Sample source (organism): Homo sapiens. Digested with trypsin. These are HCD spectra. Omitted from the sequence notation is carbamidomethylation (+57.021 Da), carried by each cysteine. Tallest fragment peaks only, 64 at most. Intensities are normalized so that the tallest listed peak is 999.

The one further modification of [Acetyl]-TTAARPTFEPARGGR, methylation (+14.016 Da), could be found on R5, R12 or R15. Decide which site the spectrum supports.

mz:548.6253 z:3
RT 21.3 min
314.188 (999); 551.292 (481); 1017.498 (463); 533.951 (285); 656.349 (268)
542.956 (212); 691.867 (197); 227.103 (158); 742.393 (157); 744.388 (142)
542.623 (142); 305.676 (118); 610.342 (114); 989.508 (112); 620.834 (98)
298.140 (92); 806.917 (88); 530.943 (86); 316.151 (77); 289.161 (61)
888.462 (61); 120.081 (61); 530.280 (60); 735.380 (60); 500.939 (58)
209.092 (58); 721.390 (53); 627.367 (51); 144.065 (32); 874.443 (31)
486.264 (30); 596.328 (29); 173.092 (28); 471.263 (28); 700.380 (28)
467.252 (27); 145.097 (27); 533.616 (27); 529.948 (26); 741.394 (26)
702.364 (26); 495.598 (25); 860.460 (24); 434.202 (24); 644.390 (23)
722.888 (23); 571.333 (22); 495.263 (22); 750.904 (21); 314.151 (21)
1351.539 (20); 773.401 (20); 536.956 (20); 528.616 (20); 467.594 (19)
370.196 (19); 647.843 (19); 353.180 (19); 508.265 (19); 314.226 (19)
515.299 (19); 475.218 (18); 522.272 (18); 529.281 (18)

The modification lies on R12, hence [Acetyl]-TTAARPTFEPAR[Methyl]GGR. What is seen for y3 at 289.161 and b14^2+ at 735.380 fits R12 and does not fit R15. Judged by y6^2+ at 314.188, y10^2+ at 551.292 and b9 at 1017.498, the fit is to R12 and not to R5.

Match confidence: 99%
Peak identities:
120.081	immonium F
144.065	b1
145.097	internal TA-CO
173.092	internal TA
227.103	b2-H2O
289.161	y3
298.140	b3-H2O
305.676	y6-NH3^2+
314.188	y6^2+
316.151	b3
370.196	y7-NH3^2+
475.218	internal PTFE
500.939	y14^3+
542.623	p-H2O^3+
542.956	p-H2O^3+ iso1
551.292	y10^2+
610.342	y6-NH3
620.834	y11-NH3^2+
627.367	y6
656.349	y12-NH3^2+
691.867	y13-NH3^2+
700.380	y13^2+
735.380	b14^2+
741.394	b7
742.393	y14-NH3^2+
750.904	y14^2+
860.460	a8
888.462	b8
989.508	a9
1017.498	b9